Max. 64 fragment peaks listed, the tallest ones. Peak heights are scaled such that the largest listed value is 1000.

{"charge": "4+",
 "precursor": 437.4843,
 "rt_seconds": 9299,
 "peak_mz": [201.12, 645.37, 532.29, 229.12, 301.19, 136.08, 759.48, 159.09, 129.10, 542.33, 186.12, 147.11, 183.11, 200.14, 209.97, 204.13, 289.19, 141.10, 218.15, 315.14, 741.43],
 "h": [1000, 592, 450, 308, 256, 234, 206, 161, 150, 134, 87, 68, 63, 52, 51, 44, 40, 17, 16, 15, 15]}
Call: GKGSVEYWVAQIQPGK 90%
Mods: none
Molecular formula: C80H123N21O23
Calculated monoisotopic mass: 1745.9101 Da
Error: -1.1 ppm
Share of listed intensity explained: 29%
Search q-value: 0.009
Species: Pseudomonas putida
Observed mass: 1745.908 Da
Ions assigned: y1-H2O = 129.10; imm Y = 136.08; y1 = 147.11; imm W = 159.09; b2 = 186.12; y2 = 204.13; y3 = 301.19; y5 = 542.33; y7 = 741.43

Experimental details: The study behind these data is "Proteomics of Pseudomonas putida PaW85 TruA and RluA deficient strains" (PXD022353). Organism(s): Pseudomonas putida KT2440. Experimental condition: strain: PaW85 (KT2440 isogenic); material: whole cells; genotype: rluA deletion; medium: M9 glucose + casamino acids; time: mid-log phase. Proteins were cut into peptides with trypsin. Instrument | LTQ Orbitrap XL.